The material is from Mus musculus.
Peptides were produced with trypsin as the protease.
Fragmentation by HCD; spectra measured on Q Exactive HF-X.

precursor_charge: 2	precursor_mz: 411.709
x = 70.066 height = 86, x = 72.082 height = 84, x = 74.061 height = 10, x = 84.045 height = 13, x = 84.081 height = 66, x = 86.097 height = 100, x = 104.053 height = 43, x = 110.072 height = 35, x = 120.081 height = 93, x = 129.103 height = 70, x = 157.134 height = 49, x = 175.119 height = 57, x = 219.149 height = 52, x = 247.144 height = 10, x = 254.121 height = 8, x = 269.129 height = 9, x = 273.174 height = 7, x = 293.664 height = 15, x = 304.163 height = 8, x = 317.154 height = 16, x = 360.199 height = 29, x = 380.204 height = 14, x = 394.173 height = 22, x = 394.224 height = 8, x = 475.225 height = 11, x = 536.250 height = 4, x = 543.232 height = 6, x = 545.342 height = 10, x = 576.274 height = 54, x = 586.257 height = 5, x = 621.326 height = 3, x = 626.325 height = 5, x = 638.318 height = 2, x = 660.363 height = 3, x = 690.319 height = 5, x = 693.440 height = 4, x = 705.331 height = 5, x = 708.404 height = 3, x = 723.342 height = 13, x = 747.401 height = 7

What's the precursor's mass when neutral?
Applying (m/z − 1.00728) × 2 yields 821.403 Da.

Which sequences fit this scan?
VFTDANR - almost certain

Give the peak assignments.
120.08 (F immonium), 72.08 (V immonium), 175.12 (y1), 576.27 (y5), 219.15 (a2), 360.20 (y3), 723.34 (y6), 475.23 (y4), 74.06 (T immonium), 247.14 (b2), 705.33 (y6-H2O)